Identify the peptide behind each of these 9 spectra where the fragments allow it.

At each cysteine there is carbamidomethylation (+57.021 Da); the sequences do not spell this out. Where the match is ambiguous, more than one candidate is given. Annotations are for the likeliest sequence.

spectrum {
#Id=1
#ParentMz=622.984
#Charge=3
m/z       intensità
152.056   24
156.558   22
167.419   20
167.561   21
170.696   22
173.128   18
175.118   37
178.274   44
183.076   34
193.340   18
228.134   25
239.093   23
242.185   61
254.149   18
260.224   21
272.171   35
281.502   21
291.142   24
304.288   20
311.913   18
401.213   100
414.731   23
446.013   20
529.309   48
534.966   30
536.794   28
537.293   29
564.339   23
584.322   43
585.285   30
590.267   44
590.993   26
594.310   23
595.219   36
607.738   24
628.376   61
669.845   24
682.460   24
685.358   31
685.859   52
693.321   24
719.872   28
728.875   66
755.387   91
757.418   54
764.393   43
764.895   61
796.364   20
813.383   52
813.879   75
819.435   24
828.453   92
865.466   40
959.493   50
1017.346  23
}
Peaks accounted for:
175.118,y(1)
242.185,b(2)
401.213,y(3)
414.731,y(7)^2
529.309,y(4)
536.794,y(9)^2
537.293,y(9)^2 M+1
585.285,y(15)^3
594.310,y(10)^2
628.376,y(5)
685.358,y(12)-H3PO4^2
728.875,y(13)-H3PO4^2
757.418,y(6)
764.393,y(14)-H3PO4^2
764.895,y(14)-H3PO4^2 M+1
813.383,y(14)^2
813.879,y(14)^2 M+1
828.453,y(7)
959.493,y(8)
Rank 1: LKASS[+79.9663]LDLMAEVKPER [0.90]; else LKAS[+79.9663]SLDLMAEVKPER [0.10]
Monoisotopic mass: 1865.9322 Da | Backbone bonds with an ion: 11 of 15 | Precursor neutral mass: 1865.930 Da

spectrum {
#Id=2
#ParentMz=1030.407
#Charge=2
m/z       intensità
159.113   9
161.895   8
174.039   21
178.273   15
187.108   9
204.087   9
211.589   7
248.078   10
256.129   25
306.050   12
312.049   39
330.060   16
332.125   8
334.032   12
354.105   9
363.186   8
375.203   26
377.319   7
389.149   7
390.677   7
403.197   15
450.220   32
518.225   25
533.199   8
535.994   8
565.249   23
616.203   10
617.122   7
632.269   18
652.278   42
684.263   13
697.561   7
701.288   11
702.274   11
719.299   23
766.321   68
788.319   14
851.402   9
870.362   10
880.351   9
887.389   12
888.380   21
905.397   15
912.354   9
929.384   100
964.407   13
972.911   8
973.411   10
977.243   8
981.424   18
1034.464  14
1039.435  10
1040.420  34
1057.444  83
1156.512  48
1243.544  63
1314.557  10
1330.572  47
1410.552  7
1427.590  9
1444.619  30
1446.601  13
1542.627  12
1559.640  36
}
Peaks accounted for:
159.113,a(2)
187.108,b(2)
256.129,b(3)-H3PO4
354.105,b(3)
363.186,y(3)
403.197,b(4)-H3PO4
450.220,y(4)
518.225,b(5)-H3PO4
565.249,y(5)
616.203,b(5)
632.269,b(6)-H3PO4
652.278,y(6)
719.299,b(7)-H3PO4
766.321,y(7)
888.380,y(16)-H3PO4^2
905.397,b(9)-H3PO4
912.354,y(8)-NH3
929.384,y(8)
981.424,precursor-H3PO4^2
1039.435,y(9)-H2O
1040.420,y(9)-NH3
1057.444,y(9)
1156.512,y(10)
1243.544,y(11)
1330.572,y(12)
1427.590,y(13)-NH3
1444.619,y(13)
1542.627,y(14)-NH3
1559.640,y(14)
Rank 1: SVS[+79.9663]FDNSSVQYNSDSSEK [0.90]; else S[+79.9663]VSFDNSSVQYNSDSSEK [0.10]
Monoisotopic mass: 2058.8055 Da | Backbone bonds with an ion: 14 of 17 | Precursor neutral mass: 2058.799 Da

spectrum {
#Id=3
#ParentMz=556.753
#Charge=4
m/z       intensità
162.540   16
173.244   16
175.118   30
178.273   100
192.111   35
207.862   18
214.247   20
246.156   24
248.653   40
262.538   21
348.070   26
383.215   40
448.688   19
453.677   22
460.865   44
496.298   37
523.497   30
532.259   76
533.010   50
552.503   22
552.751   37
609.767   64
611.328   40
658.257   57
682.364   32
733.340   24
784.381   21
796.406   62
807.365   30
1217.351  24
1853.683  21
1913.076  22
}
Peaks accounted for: nothing assigned
Rank 1: not identified
Precursor neutral mass: 2222.983 Da

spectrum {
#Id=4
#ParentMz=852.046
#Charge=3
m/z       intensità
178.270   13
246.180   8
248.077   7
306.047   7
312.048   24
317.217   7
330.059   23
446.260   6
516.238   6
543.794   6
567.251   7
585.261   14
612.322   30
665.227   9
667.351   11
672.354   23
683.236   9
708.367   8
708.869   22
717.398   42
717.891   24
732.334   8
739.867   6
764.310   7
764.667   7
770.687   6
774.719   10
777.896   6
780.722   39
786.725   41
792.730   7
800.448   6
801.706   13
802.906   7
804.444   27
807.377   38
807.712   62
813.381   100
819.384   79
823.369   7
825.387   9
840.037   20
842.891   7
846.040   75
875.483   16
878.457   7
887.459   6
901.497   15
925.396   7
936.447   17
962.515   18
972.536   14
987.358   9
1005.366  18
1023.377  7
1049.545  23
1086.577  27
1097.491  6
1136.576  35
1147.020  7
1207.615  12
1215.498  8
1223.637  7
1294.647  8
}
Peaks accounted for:
246.180,y(2)
317.217,y(3)
446.260,y(4)
516.238,b(4)
543.794,y(10)^2
585.261,b(5)-H3PO4
612.322,y(11)^2
665.227,b(5)-H2O
672.354,y(6)
683.236,b(5)
708.869,y(13)-NH3^2
717.398,y(13)^2
717.891,y(13)^2 M+1
732.334,y(19)^3
800.448,y(7)
819.384,precursor-H3PO4^3
846.040,precursor-H2O^3
887.459,y(17)-H3PO4^2
901.497,y(8)
936.447,y(17)^2
972.536,y(9)
1023.377,b(9)-H3PO4
1086.577,y(10)
1223.637,y(11)
Rank 1: ETERS[+79.9663]PSSS[+79.9663]PIHNATKPEEAVK [0.60]; else ETERS[+79.9663]PS[+79.9663]SSPIHNATKPEEAVK [0.20]; else ETERS[+79.9663]PSS[+79.9663]SPIHNATKPEEAVK [0.15]
Precursor neutral mass: 2553.116 Da

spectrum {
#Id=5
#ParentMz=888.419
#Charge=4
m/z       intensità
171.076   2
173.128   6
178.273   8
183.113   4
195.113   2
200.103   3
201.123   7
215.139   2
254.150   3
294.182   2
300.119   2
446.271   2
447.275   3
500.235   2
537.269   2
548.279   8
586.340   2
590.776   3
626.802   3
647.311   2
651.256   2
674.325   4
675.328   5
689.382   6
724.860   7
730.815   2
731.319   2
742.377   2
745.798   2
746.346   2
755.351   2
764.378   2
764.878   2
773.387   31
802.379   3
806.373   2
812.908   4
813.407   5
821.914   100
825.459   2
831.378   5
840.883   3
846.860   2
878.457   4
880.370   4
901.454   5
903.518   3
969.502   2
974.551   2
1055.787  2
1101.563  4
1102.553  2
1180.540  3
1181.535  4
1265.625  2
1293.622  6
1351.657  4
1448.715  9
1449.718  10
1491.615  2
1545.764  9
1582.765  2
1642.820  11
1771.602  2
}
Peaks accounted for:
173.128,a(2)
183.113,b(2)-H2O
195.113,int(PP)
200.103,int(AQ)
201.123,b(2)
254.150,b(3)-H2O
294.182,y(2)
537.269,y(4)
548.279,y(14)^3
590.776,b(10)-H3PO4^2
647.311,b(11)-H3PO4^2
674.325,y(5)
724.860,y(12)^2
730.815,b(12)-H2O^2
731.319,b(12)-H2O^2 M+1
755.351,b(13)-H3PO4^2
764.378,y(13)-H2O^2
764.878,y(13)-NH3^2
773.387,y(13)^2
802.379,y(6)
812.908,y(14)-H2O^2
813.407,y(14)-NH3^2
821.914,y(14)^2
878.457,y(15)^2
901.454,y(7)
1101.563,y(9)
1102.553,y(9) M+1
1180.540,b(10)-H3PO4
1181.535,b(10)-H3PO4 M+1
1293.622,b(11)-H3PO4
1351.657,y(11)
1448.715,y(12)
1449.718,y(12) M+1
1545.764,y(13)
1642.820,y(14)
Rank 1: VTAQNYDRYS[+79.9663]ISETSIPPPSYSIVQHNEFK [0.85]; else VT[+79.9663]AQNYDRYSISETSIPPPSYSIVQHNEFK [0.10]
Monoisotopic mass: 3549.6453 Da | Backbone bonds with an ion: 12 of 29 | Precursor neutral mass: 3549.647 Da

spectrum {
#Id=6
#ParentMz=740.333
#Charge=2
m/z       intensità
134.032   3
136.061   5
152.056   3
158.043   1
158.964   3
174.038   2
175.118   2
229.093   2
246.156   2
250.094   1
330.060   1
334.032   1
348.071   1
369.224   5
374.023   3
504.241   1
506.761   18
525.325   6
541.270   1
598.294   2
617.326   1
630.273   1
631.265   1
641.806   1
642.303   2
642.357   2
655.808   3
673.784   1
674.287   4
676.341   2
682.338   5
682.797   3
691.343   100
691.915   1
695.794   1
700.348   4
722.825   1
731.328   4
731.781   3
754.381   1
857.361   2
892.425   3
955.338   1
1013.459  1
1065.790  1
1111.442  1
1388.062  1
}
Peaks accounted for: nothing assigned
Rank 1: no reliable match
Precursor neutral mass: 1478.651 Da

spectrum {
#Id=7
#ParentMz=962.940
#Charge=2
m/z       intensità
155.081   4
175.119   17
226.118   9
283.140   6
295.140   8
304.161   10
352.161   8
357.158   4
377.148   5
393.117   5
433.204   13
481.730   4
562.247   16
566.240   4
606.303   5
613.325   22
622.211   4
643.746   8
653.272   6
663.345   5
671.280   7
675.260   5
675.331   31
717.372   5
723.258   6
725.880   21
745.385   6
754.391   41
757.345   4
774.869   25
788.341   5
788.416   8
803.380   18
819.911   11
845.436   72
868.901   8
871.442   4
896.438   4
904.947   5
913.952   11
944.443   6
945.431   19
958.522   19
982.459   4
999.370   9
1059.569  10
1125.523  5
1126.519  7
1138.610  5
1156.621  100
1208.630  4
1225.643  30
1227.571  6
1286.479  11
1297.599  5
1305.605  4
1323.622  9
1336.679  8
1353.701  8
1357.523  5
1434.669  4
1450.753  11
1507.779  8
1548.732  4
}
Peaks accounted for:
155.081,int(GP)
175.119,y(1)
226.118,int(PQ)
283.140,int(GPQ)
304.161,y(2)
377.148,b(4)
393.117,int(PQS[+79.9663])
433.204,y(3)
562.247,y(4)
613.325,y(11)-H3PO4^2
671.280,b(7)-H3PO4
675.331,y(5)
725.880,y(13)-H3PO4^2
754.391,y(14)-H3PO4^2
774.869,y(13)^2
788.416,y(6)
803.380,y(14)^2
819.911,y(15)-H3PO4^2
845.436,y(7)
868.901,y(15)^2
913.952,precursor-H3PO4^2
958.522,y(8)
982.459,b(10)-H3PO4
1059.569,y(9)
1138.610,y(10)-H2O
1156.621,y(10)
1225.643,y(11)-H3PO4
1305.605,y(11)-H2O
1323.622,y(11)
1353.701,y(12)-H3PO4
1450.753,y(13)-H3PO4
1507.779,y(14)-H3PO4
1548.732,y(13)
Rank 1: STMGPQS[+79.9663]PTLGILEEER [0.99]
Monoisotopic mass: 1923.8649 Da | Backbone bonds with an ion: 14 of 16 | Precursor neutral mass: 1923.865 Da

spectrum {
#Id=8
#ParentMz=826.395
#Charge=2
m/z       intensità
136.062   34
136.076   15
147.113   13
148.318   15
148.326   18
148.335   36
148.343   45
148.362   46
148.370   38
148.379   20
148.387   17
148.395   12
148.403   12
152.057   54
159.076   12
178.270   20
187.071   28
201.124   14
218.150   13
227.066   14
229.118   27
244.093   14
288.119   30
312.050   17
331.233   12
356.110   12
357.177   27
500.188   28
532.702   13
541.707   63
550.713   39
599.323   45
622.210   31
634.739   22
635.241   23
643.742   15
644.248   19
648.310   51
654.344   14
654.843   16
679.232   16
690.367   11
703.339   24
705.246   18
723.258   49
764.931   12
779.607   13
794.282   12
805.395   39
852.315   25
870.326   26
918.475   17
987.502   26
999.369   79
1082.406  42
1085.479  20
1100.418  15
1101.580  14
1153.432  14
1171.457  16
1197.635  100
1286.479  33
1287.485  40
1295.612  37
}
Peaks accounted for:
147.113,y(1)
201.124,a(2)
218.150,y(2)
229.118,b(2)
331.233,y(3)
357.177,b(3)
599.323,y(11)-H3PO4^2
648.310,y(11)^2
690.367,y(6)
703.339,y(12)-H2O^2
805.395,y(7)
918.475,y(8)
987.502,y(9)-H3PO4
1085.479,y(9)
1197.635,y(11)-H3PO4
1295.612,y(11)
Rank 1: IDQPIS[+79.9663]IDETELAK [0.99]
Monoisotopic mass: 1650.7753 Da | Backbone bonds with an ion: 9 of 13 | Precursor neutral mass: 1650.775 Da

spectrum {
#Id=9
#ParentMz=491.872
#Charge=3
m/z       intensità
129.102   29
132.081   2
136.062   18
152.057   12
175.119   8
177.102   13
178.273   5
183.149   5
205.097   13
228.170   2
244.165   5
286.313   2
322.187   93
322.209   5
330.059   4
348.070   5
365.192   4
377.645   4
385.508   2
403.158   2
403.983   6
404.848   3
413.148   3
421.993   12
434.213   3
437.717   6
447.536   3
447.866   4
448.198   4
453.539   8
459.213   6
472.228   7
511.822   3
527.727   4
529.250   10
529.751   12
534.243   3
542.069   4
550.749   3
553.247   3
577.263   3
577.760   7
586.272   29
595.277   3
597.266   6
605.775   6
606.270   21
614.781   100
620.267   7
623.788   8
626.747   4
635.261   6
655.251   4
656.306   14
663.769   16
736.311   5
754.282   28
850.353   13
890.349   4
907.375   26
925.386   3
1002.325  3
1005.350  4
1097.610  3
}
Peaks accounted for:
175.119,y(1)
177.102,a(2)
205.097,b(2)
322.187,y(2)
437.717,y(7)^2
459.213,precursor-H3PO4^3
472.228,y(8)-H3PO4^2
527.727,b(10)-H3PO4^2
529.250,y(9)-H3PO4^2
529.751,y(9)-H3PO4^2 M+1
586.272,y(10)-H3PO4^2
614.781,y(11)-H3PO4^2
626.747,y(10)-NH3^2
635.261,y(10)^2
655.251,y(11)-NH3^2
663.769,y(11)^2
Rank 1: FGNNS[+79.9663]SRGHDFR [0.90]; else FGNNSS[+79.9663]RGHDFR [0.05]
Monoisotopic mass: 1472.5946 Da | Backbone bonds with an ion: 5 of 11 | Precursor neutral mass: 1472.594 Da

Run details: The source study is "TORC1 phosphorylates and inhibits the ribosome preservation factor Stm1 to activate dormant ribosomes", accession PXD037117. The study covers Saccharomyces cerevisiae and Homo sapiens. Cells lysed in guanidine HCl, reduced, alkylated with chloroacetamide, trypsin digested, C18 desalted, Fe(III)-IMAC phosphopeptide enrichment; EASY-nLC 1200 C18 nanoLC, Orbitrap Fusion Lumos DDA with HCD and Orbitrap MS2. The instrument in this experiment was Orbitrap Fusion Lumos.